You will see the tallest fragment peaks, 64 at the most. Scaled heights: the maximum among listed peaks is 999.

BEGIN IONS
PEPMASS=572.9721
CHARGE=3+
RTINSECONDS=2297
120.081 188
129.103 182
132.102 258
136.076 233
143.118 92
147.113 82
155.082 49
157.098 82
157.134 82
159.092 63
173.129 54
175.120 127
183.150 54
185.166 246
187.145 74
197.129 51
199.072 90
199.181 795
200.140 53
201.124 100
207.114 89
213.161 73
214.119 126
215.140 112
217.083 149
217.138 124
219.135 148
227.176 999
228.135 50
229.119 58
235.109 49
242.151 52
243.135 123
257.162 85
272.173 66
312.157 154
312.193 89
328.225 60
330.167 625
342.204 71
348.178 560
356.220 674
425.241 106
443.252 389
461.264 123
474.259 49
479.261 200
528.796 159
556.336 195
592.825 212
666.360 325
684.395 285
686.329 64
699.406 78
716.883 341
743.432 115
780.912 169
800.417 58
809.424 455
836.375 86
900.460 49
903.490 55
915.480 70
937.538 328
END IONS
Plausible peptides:
#1 VGGATFQVPTEIRADR (secure)
Formula: C74H121N23O24 | Precursor mass error: -0.6 ppm | Cleavages seen: 9 of 15 | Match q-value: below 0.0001 | Residues the ladder does not order: P9-D15
Peak identities: immonium F = 120.08, a2 = 129.10, b2 = 157.10, y1 = 175.12, b3 = 214.12, y8^2 = 479.26, y9^2 = 528.80, y10^2 = 592.83, y11^2 = 666.36, y12^2 = 716.88, y14^2 = 780.91, y15-18^2 = 800.42, y15^2 = 809.42

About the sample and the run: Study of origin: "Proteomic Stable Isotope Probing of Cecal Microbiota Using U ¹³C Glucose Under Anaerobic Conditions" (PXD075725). Sample details: organism: mouse cecal microbiota; treatment: 100% U-13C glucose labelling; medium: deoxygenated M9 medium with 0.3 g/L sodium thioglycolate; setting: anaerobic incubation. For digestion, trypsin was used. For these measurements the instrument was Orbitrap Fusion Lumos and fragmentation was done by HCD.